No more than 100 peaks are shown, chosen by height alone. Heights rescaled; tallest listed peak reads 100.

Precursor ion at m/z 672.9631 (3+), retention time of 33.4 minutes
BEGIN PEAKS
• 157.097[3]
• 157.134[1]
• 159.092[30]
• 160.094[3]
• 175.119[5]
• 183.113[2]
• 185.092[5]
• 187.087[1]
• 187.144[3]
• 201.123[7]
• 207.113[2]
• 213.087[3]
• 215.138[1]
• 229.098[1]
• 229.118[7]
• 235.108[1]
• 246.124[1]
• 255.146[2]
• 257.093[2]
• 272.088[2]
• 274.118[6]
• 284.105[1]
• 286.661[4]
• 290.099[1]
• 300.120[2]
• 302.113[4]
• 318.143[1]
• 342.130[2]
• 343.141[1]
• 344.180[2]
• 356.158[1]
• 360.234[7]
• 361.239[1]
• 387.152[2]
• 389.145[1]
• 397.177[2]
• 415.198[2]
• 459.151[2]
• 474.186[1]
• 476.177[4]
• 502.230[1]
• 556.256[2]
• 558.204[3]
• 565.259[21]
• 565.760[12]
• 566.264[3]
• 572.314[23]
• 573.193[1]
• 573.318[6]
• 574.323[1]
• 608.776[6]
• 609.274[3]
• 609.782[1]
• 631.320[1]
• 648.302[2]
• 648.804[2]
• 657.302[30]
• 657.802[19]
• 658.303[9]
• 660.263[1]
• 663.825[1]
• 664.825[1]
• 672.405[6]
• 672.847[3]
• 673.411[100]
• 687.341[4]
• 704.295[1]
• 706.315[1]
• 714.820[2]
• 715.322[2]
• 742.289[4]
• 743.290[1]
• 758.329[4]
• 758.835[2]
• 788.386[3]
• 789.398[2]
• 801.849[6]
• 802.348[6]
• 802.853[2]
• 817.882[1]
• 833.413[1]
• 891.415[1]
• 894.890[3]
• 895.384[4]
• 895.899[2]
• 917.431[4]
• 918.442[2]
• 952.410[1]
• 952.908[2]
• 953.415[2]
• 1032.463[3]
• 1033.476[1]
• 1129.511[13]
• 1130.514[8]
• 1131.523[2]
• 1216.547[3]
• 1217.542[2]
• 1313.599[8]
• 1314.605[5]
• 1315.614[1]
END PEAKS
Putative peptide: IDWSSDPSPDETDPDGKR
Match confidence: secure, 99%
Other contenders: none
Molecular formula: C84H125N23O35; Monoisotopic mass: 2015.8708 Da; Mass error: -1.7 ppm; Explained intensity: 68%; Bonds covered: 15 of 17; From protein: Mucoidy inhibitor MuiA family protein (Pden_2776, A1B5R6); Residues: 493-510; Organism: Paracoccus denitrificans
Annotated peaks:
mz,ion
157.097,internal PS-CO
159.092,immonium W
160.094,immonium W M+1
175.119,y1
185.092,internal PS
201.123,a2
213.087,internal DP
229.118,b2
246.124,internal WS-CO
272.088,internal SSD-H2O
274.118,internal WS
286.661,y5(2+)
290.099,internal SSD
300.120,internal SDP
302.113,internal DW
342.130,internal PDE
344.180,y6(2+)
360.234,y3
361.239,y3 M+1
387.152,internal SSDP
389.145,internal DWS
415.198,b3
476.177,internal DWSS
502.230,b4
556.256,y10-H2O(2+)
558.204,internal PDETD
565.259,y10(2+)
565.760,y10(2+) M+1
566.264,y10(2+) M+2
572.314,y5
573.318,y5 M+1
574.323,y5 M+2
608.776,y11(2+)
609.274,y11(2+) M+1
648.302,y12-H2O(2+)
648.804,y12-H2O(2+) M+1
657.302,y12(2+)
657.802,y12(2+) M+1
658.303,y12(2+) M+2
687.341,y6
704.295,b6
714.820,y13(2+)
715.322,y13(2+) M+1
758.329,y14(2+)
758.835,y14(2+) M+1
788.386,y7
801.849,y15(2+)
802.348,y15(2+) M+1
802.853,y15(2+) M+2
894.890,y16(2+)
895.384,y16(2+) M+1
917.431,y8
918.442,y8 M+1
952.410,y17(2+)
1032.463,y9
1129.511,y10
1130.514,y10 M+1
1131.523,y10 M+2
1216.547,y11
1217.542,y11 M+1
1313.599,y12
1314.605,y12 M+1
1315.614,y12 M+2

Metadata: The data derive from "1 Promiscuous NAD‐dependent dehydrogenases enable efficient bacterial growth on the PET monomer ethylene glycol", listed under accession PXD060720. The sample under study is from Paracoccus denitrificans SD1. Experimental condition: material: cells. Cleaved with trypsin. For these measurements the instrument was Orbitrap Exploris 480 and fragmentation was done by HCD.